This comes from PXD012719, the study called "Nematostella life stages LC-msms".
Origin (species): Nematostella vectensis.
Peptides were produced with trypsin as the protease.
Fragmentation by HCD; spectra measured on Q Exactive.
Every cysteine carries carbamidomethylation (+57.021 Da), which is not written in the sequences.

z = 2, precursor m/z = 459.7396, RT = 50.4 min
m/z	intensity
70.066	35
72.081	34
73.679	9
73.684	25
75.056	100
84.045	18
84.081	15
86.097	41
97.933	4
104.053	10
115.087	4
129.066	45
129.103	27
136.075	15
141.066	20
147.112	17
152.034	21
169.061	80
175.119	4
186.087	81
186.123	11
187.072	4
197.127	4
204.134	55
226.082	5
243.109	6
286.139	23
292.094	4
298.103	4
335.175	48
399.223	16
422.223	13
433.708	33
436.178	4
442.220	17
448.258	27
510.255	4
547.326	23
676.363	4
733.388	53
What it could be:
#1 GQGEVLMGK (prob. 0.99)
Mods: none
Share of listed intensity explained: 63%
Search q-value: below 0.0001
Organism: Nematostella vectensis
Order not fixed by the main ion series: G1-Q2
Ions assigned:
70.066	35	unknown
72.081	34	imm(V)
73.679	9	unknown
73.684	25	unknown
75.056	100	unknown
84.045	18	imm(E-H2O)
84.081	15	imm(K-NH3)
86.097	41	imm(L/I)
97.933	4	unknown
104.053	10	imm(M)
115.087	4	unknown
129.066	45	unknown
129.103	27	y1-H2O
136.075	15	unknown
141.066	20	unknown
147.112	17	y1
152.034	21	unknown
169.061	80	b2-NH3
175.119	4	unknown
186.087	81	b2
186.123	11	y2-H2O
187.072	4	int. GE
197.127	4	unknown
204.134	55	y2
226.082	5	b3-NH3
243.109	6	b3
286.139	23	int. GEV
292.094	4	unknown
298.103	4	unknown
335.175	48	y3
399.223	16	int. GEVL
422.223	13	y8-H2O^2+
433.708	33	unknown
436.178	4	unknown
442.220	17	unknown
448.258	27	y4
510.255	4	unknown
547.326	23	y5
676.363	4	y6
733.388	53	y7